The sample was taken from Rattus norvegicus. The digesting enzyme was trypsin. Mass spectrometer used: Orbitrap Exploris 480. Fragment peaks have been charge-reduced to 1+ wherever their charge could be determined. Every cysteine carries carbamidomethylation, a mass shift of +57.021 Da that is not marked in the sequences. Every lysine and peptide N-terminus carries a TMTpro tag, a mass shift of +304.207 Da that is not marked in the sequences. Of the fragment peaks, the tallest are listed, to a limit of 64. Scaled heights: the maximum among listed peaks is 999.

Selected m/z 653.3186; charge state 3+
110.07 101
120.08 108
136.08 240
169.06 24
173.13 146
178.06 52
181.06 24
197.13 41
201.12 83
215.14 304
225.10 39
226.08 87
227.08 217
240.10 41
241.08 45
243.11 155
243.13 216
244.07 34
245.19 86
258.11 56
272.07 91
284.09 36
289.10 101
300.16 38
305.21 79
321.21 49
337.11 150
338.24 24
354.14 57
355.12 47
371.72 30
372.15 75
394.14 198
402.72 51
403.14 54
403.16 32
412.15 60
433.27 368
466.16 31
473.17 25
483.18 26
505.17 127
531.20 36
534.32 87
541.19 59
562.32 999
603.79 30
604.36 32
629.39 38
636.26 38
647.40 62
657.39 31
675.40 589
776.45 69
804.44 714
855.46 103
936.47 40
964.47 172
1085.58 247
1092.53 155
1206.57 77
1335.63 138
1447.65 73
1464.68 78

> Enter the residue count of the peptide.
13 residues.

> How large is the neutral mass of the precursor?
1956.934 Da = 3 × (m/z − 1.00728).

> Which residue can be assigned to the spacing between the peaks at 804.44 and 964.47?
Gap of 160.03 observed, consistent with residue mass 160.03 for cysteine (C) with carbamidomethylation.

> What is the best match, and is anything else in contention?
QEIECQNQEYSLL [99%]

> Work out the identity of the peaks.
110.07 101 ?
120.08 108 ?
136.08 240 Imm-Y
169.06 24 ?
173.13 146 int SL-CO
178.06 52 ?
181.06 24 ?
197.13 41 ?
201.12 83 int SL
215.14 304 int EI-CO
225.10 39 ?
226.08 87 ?
227.08 217 ?
240.10 41 int QE-H2O
241.08 45 ?
243.11 155 int QN
243.13 216 int EI
244.07 34 ?
245.19 86 y(2)
258.11 56 int QE
272.07 91 ?
284.09 36 ?
289.10 101 int CQ
300.16 38 ?
305.21 79 whole tag
321.21 49 ?
337.11 150 ?
338.24 24 ?
354.14 57 int NQE-H2O
355.12 47 ?
371.72 30 ?
372.15 75 int NQE
394.14 198 ?
402.72 51 ?
403.14 54 int CQN
403.16 32 int IEC
412.15 60 ?
433.27 368 b(1)
466.16 31 ?
473.17 25 ?
483.18 26 ?
505.17 127 ?
531.20 36 int CQNQ
534.32 87 a(2)
541.19 59 ?
562.32 999 b(2)
603.79 30 ?
604.36 32 ?
629.39 38 ?
636.26 38 ?
647.40 62 a(3)
657.39 31 b(3)-H2O
675.40 589 b(3)
776.45 69 a(4)
804.44 714 b(4)
855.46 103 ?
936.47 40 a(5)
964.47 172 b(5)
1085.58 247 ?
1092.53 155 b(6)
1206.57 77 b(7)
1335.63 138 ?
1447.65 73 ?
1464.68 78 ?